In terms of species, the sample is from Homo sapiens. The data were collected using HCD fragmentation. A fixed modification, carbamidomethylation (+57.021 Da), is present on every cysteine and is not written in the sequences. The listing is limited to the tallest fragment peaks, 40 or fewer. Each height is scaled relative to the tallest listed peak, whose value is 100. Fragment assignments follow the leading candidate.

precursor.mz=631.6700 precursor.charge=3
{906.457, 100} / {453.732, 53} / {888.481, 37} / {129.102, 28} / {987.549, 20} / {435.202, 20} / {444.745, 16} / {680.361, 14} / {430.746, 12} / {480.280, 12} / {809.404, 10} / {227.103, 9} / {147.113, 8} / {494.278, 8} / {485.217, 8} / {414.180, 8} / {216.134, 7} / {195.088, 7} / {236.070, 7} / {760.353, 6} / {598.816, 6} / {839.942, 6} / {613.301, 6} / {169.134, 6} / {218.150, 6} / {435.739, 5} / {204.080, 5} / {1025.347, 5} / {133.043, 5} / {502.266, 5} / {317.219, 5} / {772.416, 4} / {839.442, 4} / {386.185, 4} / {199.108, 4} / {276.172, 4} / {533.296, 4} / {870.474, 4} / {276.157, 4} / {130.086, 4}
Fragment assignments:
y_7: 906.46
y_7++: 453.73
b_9: 888.48
y_1-H2O: 129.10
b_10: 987.55
b_9++: 444.75
y_5: 680.36
y_6: 809.40
PE internal: 227.10
y_1: 147.11
b_10++: 494.28
b_2: 216.13
PEFKEE internal: 760.35
b_12-NH3++: 598.82
y_15++ M+1: 839.94
b_9-H2O++: 435.74
PEFK internal: 502.27
y_15++: 839.44
b_2-NH3: 199.11
FK internal: 276.17
y_4: 533.30
b_9-H2O: 870.47
y_2: 276.16
y_1-NH3: 130.09
Assignment: SKKVESTGAVPEFKEEK - secure
Mods: none; Molecular formula: C83H137N21O29; Calculated mass: 1891.9891 Da; Organism: Homo sapiens; Residues whose order the peaks leave open: S1-K2, K3-A9, K14-E15